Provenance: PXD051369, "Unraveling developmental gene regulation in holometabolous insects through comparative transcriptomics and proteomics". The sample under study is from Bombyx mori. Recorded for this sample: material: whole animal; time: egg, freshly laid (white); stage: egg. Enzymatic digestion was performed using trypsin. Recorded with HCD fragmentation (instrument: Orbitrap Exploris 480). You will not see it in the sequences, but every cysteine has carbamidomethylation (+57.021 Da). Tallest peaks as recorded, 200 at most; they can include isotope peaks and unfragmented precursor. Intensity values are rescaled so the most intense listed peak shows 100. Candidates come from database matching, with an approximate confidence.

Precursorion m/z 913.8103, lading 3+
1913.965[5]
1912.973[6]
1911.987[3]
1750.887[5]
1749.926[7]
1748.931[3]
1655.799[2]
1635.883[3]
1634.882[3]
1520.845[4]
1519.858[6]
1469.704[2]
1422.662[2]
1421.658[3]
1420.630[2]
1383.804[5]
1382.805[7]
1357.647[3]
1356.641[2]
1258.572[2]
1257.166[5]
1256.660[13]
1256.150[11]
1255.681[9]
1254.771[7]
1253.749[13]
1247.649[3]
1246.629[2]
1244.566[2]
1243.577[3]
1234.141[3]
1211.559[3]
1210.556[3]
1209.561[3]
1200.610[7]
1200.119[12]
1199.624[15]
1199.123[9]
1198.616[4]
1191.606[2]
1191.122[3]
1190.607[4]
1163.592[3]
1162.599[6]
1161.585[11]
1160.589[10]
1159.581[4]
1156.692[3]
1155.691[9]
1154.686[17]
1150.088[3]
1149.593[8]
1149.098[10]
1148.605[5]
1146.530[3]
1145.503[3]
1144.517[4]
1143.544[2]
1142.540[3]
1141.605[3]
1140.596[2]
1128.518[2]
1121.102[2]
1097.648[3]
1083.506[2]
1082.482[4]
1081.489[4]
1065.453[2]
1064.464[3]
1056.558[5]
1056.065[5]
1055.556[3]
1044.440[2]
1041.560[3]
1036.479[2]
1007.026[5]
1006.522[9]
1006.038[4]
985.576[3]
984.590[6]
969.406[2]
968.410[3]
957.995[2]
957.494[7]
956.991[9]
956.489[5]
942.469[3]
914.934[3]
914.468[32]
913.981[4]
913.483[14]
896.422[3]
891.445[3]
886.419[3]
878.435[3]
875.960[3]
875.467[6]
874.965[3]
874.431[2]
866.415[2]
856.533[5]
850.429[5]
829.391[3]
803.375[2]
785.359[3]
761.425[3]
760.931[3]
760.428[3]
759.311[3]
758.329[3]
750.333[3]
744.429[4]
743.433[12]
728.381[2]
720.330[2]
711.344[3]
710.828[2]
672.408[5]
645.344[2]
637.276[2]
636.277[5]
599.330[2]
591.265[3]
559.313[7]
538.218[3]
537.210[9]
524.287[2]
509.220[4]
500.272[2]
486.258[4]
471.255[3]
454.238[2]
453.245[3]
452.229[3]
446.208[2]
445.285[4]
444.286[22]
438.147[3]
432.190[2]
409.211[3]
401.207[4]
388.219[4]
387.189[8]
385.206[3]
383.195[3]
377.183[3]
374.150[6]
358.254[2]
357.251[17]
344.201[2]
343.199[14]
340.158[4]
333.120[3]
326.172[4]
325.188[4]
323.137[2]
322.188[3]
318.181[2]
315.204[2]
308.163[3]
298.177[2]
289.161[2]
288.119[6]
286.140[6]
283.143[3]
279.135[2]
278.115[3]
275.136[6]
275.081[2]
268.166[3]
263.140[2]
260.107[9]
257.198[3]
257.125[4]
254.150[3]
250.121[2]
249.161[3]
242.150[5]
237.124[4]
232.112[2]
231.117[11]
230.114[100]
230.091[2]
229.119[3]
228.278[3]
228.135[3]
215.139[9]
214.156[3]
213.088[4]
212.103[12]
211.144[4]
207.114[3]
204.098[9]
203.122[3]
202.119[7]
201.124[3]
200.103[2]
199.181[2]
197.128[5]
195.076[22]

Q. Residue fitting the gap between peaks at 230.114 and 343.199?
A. Observed difference: 113.085. Matching residue: leucine or isoleucine (L/I). Residue mass: 113.084.

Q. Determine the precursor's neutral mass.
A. By the relation M = (m/z − 1.00728) × 3, M is 2738.409 Da.

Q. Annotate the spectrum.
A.
b2	230.114
y4	444.286
y11	1154.686
y3	357.251
y22^2 13C	1199.624
b3	343.199
y12	1253.749
y22^2 13C2	1200.119
y7	743.433
b2-H2O	212.103
b2 13C	231.117
y21^2 13C	1149.098
y23^2	1255.681
y11 13C	1155.691
internal-LT	215.139
y22^2	1199.123
y17^2 13C	956.991
y21^2 13C2	1149.593
internal-TGEV	387.189
y22^2 13C3	1200.610
a2	202.119
y13	1382.805
y17^2 13C2	957.494
y5	559.313
y9	984.590
internal-TGE	288.119
internal-GEV	286.140
y16^2 13C	875.467
y14	1519.858
y21^2	1148.605
y13 13C	1383.804
y19^2 13C	1056.065
y17^2	956.489
y8	856.533
y6	672.408
internal-QL	242.150
internal-LT-H2O	197.128
y19^2 13C2	1056.558
internal-LTGE	401.207
b3-H2O	325.188
y7 13C	744.429
y18^2	1006.038
b3-NH3	326.172
y22-NH3^2	1190.607
internal-PI	211.144
b2-NH3	213.088
internal-EV-CO	201.124
y16^2	874.965
internal-QL-CO	214.156
internal-VYN	377.183
y14^2 13C	760.931
y15	1634.882
y21^2 13C3	1150.088
y15 13C	1635.883
y16	1748.931
y14^2	760.428
internal-EV	229.119
y10	1097.648
b12	1357.647
internal-YN	278.115
y17	1911.987
b16^2	878.435
y11 13C2	1156.692
b17^2	942.469
y19^2	1055.556
internal-VY	263.140
a3	315.204
b3 13C	344.201
internal-SPI	298.177
y3 13C	358.254
y17^2 13C3	957.995
internal-YN-CO	250.121

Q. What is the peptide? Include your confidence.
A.
1. TQLTGEVVYNDHEVGLQIALDSPIK (99%)